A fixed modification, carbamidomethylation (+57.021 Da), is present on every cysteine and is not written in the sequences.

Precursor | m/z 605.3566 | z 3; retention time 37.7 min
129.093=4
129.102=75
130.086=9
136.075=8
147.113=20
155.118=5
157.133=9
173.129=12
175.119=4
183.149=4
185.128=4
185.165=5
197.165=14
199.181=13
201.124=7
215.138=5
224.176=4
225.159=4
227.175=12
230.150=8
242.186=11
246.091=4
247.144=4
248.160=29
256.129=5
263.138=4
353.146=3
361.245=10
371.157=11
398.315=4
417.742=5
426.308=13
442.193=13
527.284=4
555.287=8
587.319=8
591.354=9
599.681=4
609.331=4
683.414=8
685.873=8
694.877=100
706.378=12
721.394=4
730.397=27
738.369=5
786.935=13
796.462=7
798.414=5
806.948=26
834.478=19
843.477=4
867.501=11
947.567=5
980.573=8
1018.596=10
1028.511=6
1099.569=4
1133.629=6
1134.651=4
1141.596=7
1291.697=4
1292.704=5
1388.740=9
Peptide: KLLAPGTDAIKDMVITK (confidence 0.99)
Modifications: none
Explained intensity: 76%
Bond coverage: 14 of 16
Protein: Fructose-1,6-bisphosphate aldolase, class II (fba, B0MEJ1)
Measured neutral mass: 1813.048 Da
Residues the ladder does not order: G6-T7, M13-V14
Fragment assignments:
y1-H2O: 129.102
y1-NH3: 130.086
y1: 147.113
LA-CO internal: 157.133
LA internal: 185.128
LL-CO internal: 199.181
IT internal: 215.138
b2-H2O: 224.176
b2-NH3: 225.159
LL internal: 227.175
y2-H2O: 230.150
b2: 242.186
y2: 248.160
PGT internal: 256.129
y3: 361.245
PGTD internal: 371.157
a4: 398.315
y7^2+: 417.742
b4: 426.308
PGTDA internal: 442.193
y5: 591.354
precursor-NH3^3+: 599.681
y11-NH3^2+: 609.331
y13-H2O^2+: 685.873
y13^2+: 694.877
y6: 706.378
y14-H2O^2+: 721.394
y14^2+: 730.397
y15^2+: 786.935
b8: 796.462
y7: 834.478
y16^2+: 843.477
b9: 867.501
y8: 947.567
b10: 980.573
y9: 1018.596
y10: 1133.629
y12: 1291.697
y12 isotope: 1292.704
y13: 1388.740

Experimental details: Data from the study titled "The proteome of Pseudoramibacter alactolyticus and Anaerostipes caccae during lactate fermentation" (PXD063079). Species listed for the study: Anaerostipes caccae and Pseudoramibacter alactolyticus. The peptides come from proteins digested with trypsin. Fragmentation was carried out by HCD, with Q Exactive as the instrument.